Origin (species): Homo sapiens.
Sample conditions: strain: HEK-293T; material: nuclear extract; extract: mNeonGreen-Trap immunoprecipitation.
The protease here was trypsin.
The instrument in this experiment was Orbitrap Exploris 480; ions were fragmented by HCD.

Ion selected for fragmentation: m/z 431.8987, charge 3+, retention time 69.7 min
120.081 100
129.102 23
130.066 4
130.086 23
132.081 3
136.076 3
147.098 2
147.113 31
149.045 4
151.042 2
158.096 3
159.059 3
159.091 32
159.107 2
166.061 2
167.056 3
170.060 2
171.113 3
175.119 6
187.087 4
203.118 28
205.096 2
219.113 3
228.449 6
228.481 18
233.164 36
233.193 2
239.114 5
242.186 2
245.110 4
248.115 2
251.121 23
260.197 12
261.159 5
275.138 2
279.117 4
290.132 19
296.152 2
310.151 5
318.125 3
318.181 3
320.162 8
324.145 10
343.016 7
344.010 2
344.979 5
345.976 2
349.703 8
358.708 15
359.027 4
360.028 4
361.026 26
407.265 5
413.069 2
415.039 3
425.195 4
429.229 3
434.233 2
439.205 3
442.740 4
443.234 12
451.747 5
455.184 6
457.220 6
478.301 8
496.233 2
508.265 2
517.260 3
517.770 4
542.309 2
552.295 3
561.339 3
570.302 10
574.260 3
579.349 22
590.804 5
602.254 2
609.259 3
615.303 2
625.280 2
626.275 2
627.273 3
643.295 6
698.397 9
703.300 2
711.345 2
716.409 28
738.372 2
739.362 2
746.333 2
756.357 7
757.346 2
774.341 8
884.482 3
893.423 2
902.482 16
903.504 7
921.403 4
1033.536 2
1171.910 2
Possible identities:
1. LFMWHTAFLK, 0.99
PTMs: none | Elemental formula: C65H92N14O12S | Theoretical neutral mass: 1292.6740 Da | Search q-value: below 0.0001 | Organism: Homo sapiens | Stretches of unproven order: none
Fragment ions: [(120.08, "immonium F"), (129.10, "y1-H2O"), (130.09, "y1-NH3"), (147.11, "y1"), (159.09, "immonium W"), (219.11, "int. AF"), (233.16, "a2"), (239.11, "int. HT"), (242.19, "y2-H2O"), (251.12, "int. FM-CO"), (260.20, "y2"), (261.16, "b2"), (279.12, "int. FM"), (290.13, "int. MW-CO"), (296.15, "int. WH-CO"), (310.15, "int. HTA"), (318.13, "int. MW"), (320.16, "int. TAF"), (324.15, "int. WH"), (349.70, "y6-H2O++"), (358.71, "y6++"), (407.27, "y3"), (425.20, "int. WHT"), (442.74, "y7-H2O++"), (443.23, "y7-NH3++"), (451.75, "y7++"), (455.18, "int. MWH"), (457.22, "int. HTAF"), (478.30, "y4"), (496.23, "int. WHTA"), (508.27, "y8-H2O++"), (517.26, "y8++"), (561.34, "y5-H2O"), (579.35, "y5"), (590.80, "y9++"), (602.25, "int. FMWH"), (698.40, "y6-H2O"), (716.41, "y6"), (884.48, "y7-H2O"), (902.48, "y7"), (1033.54, "y8")]